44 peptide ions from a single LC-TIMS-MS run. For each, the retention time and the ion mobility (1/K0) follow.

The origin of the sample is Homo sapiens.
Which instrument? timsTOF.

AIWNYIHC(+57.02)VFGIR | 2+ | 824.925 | 78.6 min | 1.129
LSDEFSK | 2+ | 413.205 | 14.2 min | 0.766
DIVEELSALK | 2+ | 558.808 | 66.8 min | 0.873
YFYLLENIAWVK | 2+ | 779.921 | 86.3 min | 1.065
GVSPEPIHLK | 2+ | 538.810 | 23.3 min | 0.901
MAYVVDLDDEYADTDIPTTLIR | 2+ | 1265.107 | 79.5 min | 1.330
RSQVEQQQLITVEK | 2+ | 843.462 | 22.4 min | 1.095
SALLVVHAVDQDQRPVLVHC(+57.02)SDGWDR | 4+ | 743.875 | 47.3 min | 0.977
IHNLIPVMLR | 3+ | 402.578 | 52.8 min | 0.775
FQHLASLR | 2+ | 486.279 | 18.6 min | 0.846
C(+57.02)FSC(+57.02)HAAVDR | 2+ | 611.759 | 9.1 min | 0.934
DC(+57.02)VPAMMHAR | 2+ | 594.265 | 20.6 min | 0.916
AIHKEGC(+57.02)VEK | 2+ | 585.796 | 5.6 min | 0.884
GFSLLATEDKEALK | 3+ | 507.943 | 44.5 min | 0.830
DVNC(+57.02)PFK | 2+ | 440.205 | 19.6 min | 0.769
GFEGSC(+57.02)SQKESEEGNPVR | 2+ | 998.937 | 10.8 min | 1.181
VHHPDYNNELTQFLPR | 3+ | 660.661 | 49.6 min | 0.871
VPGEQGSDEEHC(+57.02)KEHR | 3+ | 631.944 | 6.6 min | 0.857
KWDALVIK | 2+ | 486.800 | 36.5 min | 0.872
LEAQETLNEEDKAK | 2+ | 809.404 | 13.9 min | 1.112
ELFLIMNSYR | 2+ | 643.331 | 68.1 min | 0.947
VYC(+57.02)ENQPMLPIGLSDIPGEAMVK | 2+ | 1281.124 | 80.3 min | 1.349
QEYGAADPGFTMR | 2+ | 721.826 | 34.7 min | 0.992
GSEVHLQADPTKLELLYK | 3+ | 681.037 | 51.9 min | 0.910
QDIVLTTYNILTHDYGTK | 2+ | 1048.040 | 76.3 min | 1.287
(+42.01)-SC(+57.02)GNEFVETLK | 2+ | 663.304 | 50.7 min | 0.982
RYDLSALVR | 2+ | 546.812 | 40.4 min | 0.907
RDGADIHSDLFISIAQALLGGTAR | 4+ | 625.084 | 89.5 min | 0.818
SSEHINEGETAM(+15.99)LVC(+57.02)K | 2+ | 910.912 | 20.5 min | 1.112
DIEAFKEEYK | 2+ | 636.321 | 28.5 min | 0.962
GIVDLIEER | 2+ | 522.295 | 55.9 min | 0.871
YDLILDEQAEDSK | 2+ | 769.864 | 44.0 min | 1.042
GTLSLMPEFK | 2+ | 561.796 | 59.2 min | 0.890
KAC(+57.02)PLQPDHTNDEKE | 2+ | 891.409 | 7.2 min | 1.074
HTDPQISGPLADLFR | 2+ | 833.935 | 68.6 min | 1.087
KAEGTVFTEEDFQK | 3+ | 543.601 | 29.3 min | 0.827
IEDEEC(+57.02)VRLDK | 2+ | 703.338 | 17.2 min | 0.974
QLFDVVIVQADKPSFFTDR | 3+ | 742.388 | 76.5 min | 1.012
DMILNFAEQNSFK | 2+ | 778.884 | 67.3 min | 1.051
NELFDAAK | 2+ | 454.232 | 25.7 min | 0.815
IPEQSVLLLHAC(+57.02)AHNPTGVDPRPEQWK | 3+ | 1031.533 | 47.9 min | 1.144
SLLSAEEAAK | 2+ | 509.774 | 24.0 min | 0.842
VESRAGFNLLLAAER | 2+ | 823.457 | 63.3 min | 1.114
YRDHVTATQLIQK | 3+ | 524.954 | 17.5 min | 0.788